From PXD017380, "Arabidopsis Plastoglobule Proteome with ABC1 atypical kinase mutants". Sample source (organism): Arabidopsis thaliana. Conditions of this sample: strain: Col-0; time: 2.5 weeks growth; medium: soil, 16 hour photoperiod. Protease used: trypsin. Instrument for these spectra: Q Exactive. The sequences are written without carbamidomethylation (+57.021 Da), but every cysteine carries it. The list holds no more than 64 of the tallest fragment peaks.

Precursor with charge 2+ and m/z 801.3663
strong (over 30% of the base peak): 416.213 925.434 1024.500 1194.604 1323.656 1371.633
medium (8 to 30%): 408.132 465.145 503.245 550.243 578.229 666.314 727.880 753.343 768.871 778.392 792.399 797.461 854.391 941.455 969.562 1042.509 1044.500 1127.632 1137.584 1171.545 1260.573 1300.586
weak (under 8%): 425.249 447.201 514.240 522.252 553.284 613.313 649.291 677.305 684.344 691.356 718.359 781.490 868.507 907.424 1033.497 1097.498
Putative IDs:
- MM[+15.9949]EGIVATSYSPGDK: 0.60
- M[+15.9949]MEGIVATSYSPGDK: 0.40
The fragments leave the site open.
Precursor neutral mass: 1600.718 Da
Ion assignments for the leading candidate: 1024.500 y10, 925.434 y9, 416.213 y4, 1194.604 y12, 1323.656 y13, 854.391 y8, 503.245 y5, 465.145 b4, 753.343 y7, 1137.584 y11, 550.243 a5, 666.314 y6, 578.229 b5, 408.132 b3, 677.305 b6, 907.424 y9-H2O, 649.291 y6-NH3, 684.344 b7-CH4SO